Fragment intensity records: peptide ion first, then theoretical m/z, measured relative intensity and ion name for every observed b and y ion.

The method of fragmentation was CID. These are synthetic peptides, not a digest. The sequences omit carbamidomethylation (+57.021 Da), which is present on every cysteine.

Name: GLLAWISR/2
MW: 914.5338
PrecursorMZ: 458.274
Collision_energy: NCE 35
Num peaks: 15
171.113 13 b2
175.119 20 y1
262.151 31 y2
281.161 2 y4++
284.197 35 b3
355.234 51 b4
373.221 52 y6++
375.235 40 y3
429.763 10 y7++
541.313 24 b5
561.314 100 y4
632.352 66 y5
654.397 25 b6
741.429 12 b7
745.436 31 y6

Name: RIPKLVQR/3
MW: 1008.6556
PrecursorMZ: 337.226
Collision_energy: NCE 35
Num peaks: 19
175.119 12 y1
184.126 1 b3++
201.627 4 y3++
248.174 10 b4++
258.169 43 y4++
270.192 40 b2
303.178 74 y2
304.716 50 b5++
322.216 6 y5++
354.250 8 b6++
367.245 6 b3
370.742 10 y6++
402.246 100 y3
418.279 3 b7++
427.285 6 y7++
495.340 70 b4
515.330 44 y4
608.424 2 b5
643.425 1 y5

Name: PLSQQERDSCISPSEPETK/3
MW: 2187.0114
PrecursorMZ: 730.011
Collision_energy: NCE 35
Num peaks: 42
211.144 2 b2
248.160 7 y2
298.176 3 b3
394.195 9 y7++
420.222 1 b7++
426.235 2 b4
437.711 4 y8++
474.256 24 y4
477.736 5 b8++
521.252 2 b9++
554.293 2 b5
574.269 1 y10++
601.267 27 b10++
603.298 10 y5
617.785 2 y11++
657.809 22 b11++
683.336 5 b6
690.330 6 y6
701.325 34 b12++
749.851 1 b13++
753.349 3 y13++
787.383 59 y7
793.367 1 b14++
817.870 7 y14++
839.437 4 b7
857.889 10 b15++
874.415 47 y8
881.899 12 y15++
945.929 8 y16++
954.464 3 b8
970.936 12 b17++
987.499 12 y9
989.445 100 y17++
1021.460 3 b18++
1041.496 3 b9
1045.987 14 y18++
1147.530 1 y10
1201.527 3 b10
1234.562 3 y11
1314.611 6 b11
1401.643 4 b12
1505.690 1 y13

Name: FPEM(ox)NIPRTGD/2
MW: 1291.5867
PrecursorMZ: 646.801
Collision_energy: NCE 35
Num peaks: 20
245.128 4 b2
374.171 8 b3
448.215 5 y4
460.219 1 y8++
501.247 5 b8++
521.206 3 b4
524.740 2 y9++
545.268 100 y5
551.771 4 b9++
573.266 50 y10++
580.282 6 b10++
635.249 4 b5
658.352 8 y6
748.333 20 b6
772.395 15 y7
845.386 1 b7
919.430 12 y8
1001.487 2 b8
1048.473 13 y9
1145.526 2 y10

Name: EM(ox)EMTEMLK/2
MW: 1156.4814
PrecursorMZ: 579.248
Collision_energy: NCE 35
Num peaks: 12
260.197 33 y2
260.644 25 y4++
277.085 17 b2
391.237 50 y3
514.727 42 y8++
520.280 75 y4
621.328 100 y5
638.216 25 b5
752.368 25 y6
881.411 50 y7
898.299 8 b7
1011.383 25 b8

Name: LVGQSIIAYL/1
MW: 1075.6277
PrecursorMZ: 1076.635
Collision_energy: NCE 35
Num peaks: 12
366.202 1 y3
398.240 4 b4
479.286 2 y4
485.272 5 b5
592.370 3 y5
598.356 21 b6
679.403 2 y6
711.440 30 b7
782.477 45 b8
864.483 12 y8
945.540 100 b9
963.551 3 y9

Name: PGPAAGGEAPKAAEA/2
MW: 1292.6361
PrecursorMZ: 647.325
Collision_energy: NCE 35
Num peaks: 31
219.098 1 y2
252.134 6 b3
290.135 2 y3
323.171 23 b4
361.172 2 y4
394.208 46 b5
451.230 11 b6
467.243 3 b11++
486.243 2 y11++
489.267 7 y5
502.762 21 b12++
508.251 6 b7
538.280 25 b13++
570.288 70 y13++
586.320 61 y6
598.799 13 y14++
602.801 96 b14++
637.294 30 b8
657.357 19 y7
708.331 99 b9
786.399 7 y8
805.384 7 b10
843.421 25 y9
900.442 100 y10
933.479 23 b11
971.479 33 y11
1004.516 7 b12
1042.516 6 y12
1075.553 14 b13
1139.569 6 y13
1196.591 4 y14